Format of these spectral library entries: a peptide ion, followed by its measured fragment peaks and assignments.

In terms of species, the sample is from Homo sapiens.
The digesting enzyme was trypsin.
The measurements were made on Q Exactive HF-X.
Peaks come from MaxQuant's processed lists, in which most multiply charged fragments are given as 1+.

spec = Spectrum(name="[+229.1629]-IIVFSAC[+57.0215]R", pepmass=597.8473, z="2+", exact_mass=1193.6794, mz=[101.07, 102.05, 110.07, 120.08, 133.04, 136.08, 158.09, 159.09, 159.11, 175.12, 188.16, 230.17, 248.18, 257.16, 288.20, 315.26, 318.12, 343.25, 376.28, 447.31, 456.34, 507.28, 523.34, 539.34, 555.41, 580.25, 627.40, 654.34, 702.48, 723.46, 731.36, 789.51, 802.43, 830.43, 852.44, 1037.57, 1039.57, 1161.59, 1193.76, 1194.69], I=[60, 55, 333, 330, 66, 148, 75, 62, 82, 276, 56, 999, 356, 65, 72, 144, 86, 200, 293, 47, 128, 56, 51, 61, 123, 54, 45, 61, 63, 50, 54, 58, 57, 48, 137, 179, 268, 48, 52, 501], ann=["", "", "", "imm. F", "imm. C(cam)", "", "y1-NH3", "", "", "y1", "", "intact tag", "", "", "", "a1", "y2-NH3", "b1", "", "", "b2", "", "", "", "b3", "", "", "", "b4", "", "", "b5", "", "", "y7", "", "", "", "", "precursor"])
Confidence: near certain

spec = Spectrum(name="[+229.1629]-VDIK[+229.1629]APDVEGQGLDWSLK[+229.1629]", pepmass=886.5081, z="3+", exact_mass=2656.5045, mz=[159.09, 173.15, 230.17, 301.24, 329.24, 376.28, 444.27, 489.36, 557.35, 576.39, 756.48, 762.47, 877.50, 914.61, 957.65, 985.65, 1042.60, 1047.60, 1125.74, 1197.73, 1232.68, 1296.79, 1397.84, 1425.84, 1460.79, 1482.86, 1499.89, 1582.92, 1610.92, 1667.94, 1672.87, 1771.90, 1781.03, 1896.05, 2214.26, 2329.28, 2500.39, 2503.40, 2639.50, 2657.52], I=[48, 45, 494, 63, 105, 318, 288, 158, 58, 244, 48, 355, 198, 198, 102, 228, 55, 141, 47, 999, 111, 119, 70, 246, 88, 99, 82, 99, 173, 203, 78, 191, 57, 296, 71, 43, 158, 170, 141, 820], ann=["imm. W", "", "intact tag", "a1", "b1", "y1", "b2", "y2", "b3", "y3", "", "y4", "y5", "b4", "a5", "b5", "", "y7", "", "b7", "y9", "b8", "a9", "b9", "y11", "b10", "", "a11", "b11", "b12", "y13", "", "b13", "b14", "y16", "y17", "", "", "", "precursor"])
Confidence: near certain

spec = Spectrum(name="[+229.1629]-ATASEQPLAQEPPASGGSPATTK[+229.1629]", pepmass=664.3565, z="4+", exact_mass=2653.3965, mz=[101.07, 102.06, 110.07, 136.08, 141.10, 169.10, 175.12, 183.15, 195.11, 211.14, 213.38, 230.17, 256.13, 262.15, 266.15, 301.21, 352.20, 376.28, 402.26, 473.29, 477.32, 536.25, 542.31, 554.26, 560.33, 578.37, 649.41, 661.37, 671.36, 689.37, 706.39, 728.45, 746.46, 789.43, 817.43, 897.42, 1172.58, 1188.65, 1300.72, 1328.71], I=[151, 181, 426, 276, 289, 306, 191, 356, 136, 190, 165, 869, 135, 180, 183, 151, 112, 569, 227, 352, 419, 115, 242, 122, 392, 602, 272, 163, 228, 648, 194, 159, 535, 174, 999, 110, 204, 128, 114, 242], ann=["imm. Q", "imm. E", "", "", "internal PA-CO", "internal PA", "", "internal PL-CO", "internal PP", "internal PL", "", "intact tag", "internal PAS", "", "internal PPA", "b1", "", "y1", "b2", "b3", "y2", "", "b4-H2O", "", "b4", "y3", "y4", "a5", "b5-H2O", "b5", "", "y5-H2O", "y5", "a6", "b6", "", "", "", "", ""])
Confidence: near certain

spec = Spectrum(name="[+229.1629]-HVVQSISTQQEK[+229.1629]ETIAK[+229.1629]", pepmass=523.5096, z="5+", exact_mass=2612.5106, mz=[101.07, 110.07, 112.05, 120.08, 136.06, 136.08, 152.06, 171.08, 173.13, 175.12, 213.34, 230.17, 269.19, 283.19, 312.05, 330.06, 367.23, 376.28, 406.32, 447.31, 466.30, 490.79, 560.40, 565.37, 693.42, 758.45, 762.45, 780.46, 865.55, 875.53, 888.52, 893.54, 962.56, 1045.65, 1147.75, 1276.79, 1404.85, 1933.07, 2026.11, 2090.20], I=[66, 57, 92, 33, 234, 20, 107, 20, 21, 64, 197, 155, 26, 40, 50, 51, 82, 131, 22, 283, 87, 21, 67, 108, 155, 21, 237, 269, 34, 79, 20, 24, 96, 999, 137, 101, 74, 46, 32, 97], ann=["imm. Q", "imm. H", "", "", "", "", "", "", "", "", "", "intact tag", "", "b3^2", "", "", "b1", "y1", "", "y2", "b2", "b7^2", "y3", "b3", "b4", "y9-NH3^2", "b5-H2O", "b5", "a6", "b6-H2O", "", "b6", "b7-H2O", "", "y6", "y7", "y8", "", "", ""])
Confidence: near certain